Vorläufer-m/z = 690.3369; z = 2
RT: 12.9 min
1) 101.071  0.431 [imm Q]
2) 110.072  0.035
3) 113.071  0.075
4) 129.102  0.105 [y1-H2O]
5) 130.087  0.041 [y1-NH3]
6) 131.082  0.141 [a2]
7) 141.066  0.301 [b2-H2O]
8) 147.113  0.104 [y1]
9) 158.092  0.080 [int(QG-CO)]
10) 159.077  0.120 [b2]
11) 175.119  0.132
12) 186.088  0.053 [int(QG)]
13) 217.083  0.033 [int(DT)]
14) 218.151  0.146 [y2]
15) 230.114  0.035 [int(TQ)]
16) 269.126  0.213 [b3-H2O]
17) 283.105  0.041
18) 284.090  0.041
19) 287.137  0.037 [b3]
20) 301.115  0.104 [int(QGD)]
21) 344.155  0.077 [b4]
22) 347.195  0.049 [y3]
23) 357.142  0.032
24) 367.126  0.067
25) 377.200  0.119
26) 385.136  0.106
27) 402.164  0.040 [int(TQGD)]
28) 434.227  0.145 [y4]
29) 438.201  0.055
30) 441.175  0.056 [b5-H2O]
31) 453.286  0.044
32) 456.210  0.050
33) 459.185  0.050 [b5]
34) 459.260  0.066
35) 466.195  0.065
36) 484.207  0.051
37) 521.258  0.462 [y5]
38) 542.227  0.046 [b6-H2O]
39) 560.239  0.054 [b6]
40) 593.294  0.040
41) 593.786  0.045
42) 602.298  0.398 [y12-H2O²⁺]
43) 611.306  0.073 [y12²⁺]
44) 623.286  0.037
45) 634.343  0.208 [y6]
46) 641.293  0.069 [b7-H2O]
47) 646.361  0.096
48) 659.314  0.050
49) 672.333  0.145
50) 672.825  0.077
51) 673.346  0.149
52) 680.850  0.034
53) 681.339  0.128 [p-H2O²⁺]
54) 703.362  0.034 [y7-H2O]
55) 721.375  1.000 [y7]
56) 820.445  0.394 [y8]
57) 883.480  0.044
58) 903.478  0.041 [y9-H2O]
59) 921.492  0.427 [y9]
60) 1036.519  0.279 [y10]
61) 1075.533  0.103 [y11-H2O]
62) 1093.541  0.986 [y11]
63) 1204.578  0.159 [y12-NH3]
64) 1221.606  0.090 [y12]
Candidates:
1. GTQGDTVSISSEAK | near certain, 99%
Explained intensity: 81%
Cleavages seen: 12 of 13
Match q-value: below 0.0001
From protein: FlxA-like protein (DVU_2135, Q72A62)
Location: 33-46
Species: Nitratidesulfovibrio vulgaris
Residues whose order the peaks leave open: G1-T2

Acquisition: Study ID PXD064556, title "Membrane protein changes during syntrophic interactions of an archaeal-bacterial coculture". Species listed for the study: Nitratidesulfovibrio vulgaris str. Hildenborough and Methanococcus maripaludis S2. Sample conditions: material: whole cells; medium: CCMA medium, anaerobic, 37 °C; time: stationary phase. The protease here was trypsin. The instrument was Orbitrap Exploris 480, and the fragmentation method was HCD.